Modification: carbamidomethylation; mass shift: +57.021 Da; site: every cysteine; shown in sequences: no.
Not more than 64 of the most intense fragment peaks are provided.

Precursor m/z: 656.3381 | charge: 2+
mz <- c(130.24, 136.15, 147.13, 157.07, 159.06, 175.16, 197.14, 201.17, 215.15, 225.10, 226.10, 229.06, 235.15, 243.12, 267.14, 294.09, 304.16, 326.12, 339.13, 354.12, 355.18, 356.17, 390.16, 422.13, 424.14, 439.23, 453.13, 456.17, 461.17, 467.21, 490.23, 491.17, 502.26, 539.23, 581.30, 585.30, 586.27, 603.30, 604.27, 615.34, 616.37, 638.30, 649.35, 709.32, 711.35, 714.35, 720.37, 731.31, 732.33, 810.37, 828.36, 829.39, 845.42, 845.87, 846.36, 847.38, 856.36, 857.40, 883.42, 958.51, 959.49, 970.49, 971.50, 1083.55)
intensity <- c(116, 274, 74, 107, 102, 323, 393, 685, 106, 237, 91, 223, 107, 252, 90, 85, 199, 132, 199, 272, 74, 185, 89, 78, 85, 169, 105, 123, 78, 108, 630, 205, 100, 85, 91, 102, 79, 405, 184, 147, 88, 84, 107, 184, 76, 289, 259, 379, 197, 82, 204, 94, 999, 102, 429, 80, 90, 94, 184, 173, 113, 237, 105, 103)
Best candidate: (pyro)-QLEINQIWER
Reliability: firm
Could also be: none
PTMs: cyclisation to pyroglutamate on the N-terminus; Elemental formula: C59H90N16O18; Theoretical neutral mass: 1310.6619 Da; Protein: SSU ribosomal protein S1P (Tery_2502, Q111W5); Protein positions: 106-115; Neutral mass: 1310.662 Da; Order not shown by the fragments: Q1-L2
Fragment matches: 157.07 -> y1-H2O, 159.06 -> imm(W), 175.16 -> y1, 197.14 -> a2, 225.10 -> b2, 304.16 -> y2, 326.12 -> a3, 354.12 -> b3, 355.18 -> b3 isotope, 439.23 -> a4, 467.21 -> b4, 490.23 -> y3, 491.17 -> y3 isotope, 581.30 -> b5, 585.30 -> y4-H2O, 603.30 -> y4, 604.27 -> y4 isotope, 709.32 -> b6, 714.35 -> y5-NH3, 731.31 -> y5, 732.33 -> y5 isotope, 828.36 -> y6-NH3, 829.39 -> y6-NH3 isotope, 845.42 -> y6, 958.51 -> y7, 959.49 -> y7 isotope

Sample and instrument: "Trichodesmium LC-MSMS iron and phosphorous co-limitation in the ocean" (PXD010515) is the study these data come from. The sample derives from Trichodesmium erythraeum IMS101. The sample: strain: IMS101. Proteolysis: trypsin. Instrument for these spectra: Orbitrap Fusion. MS2 resolution: low (0.5 m/z tolerance).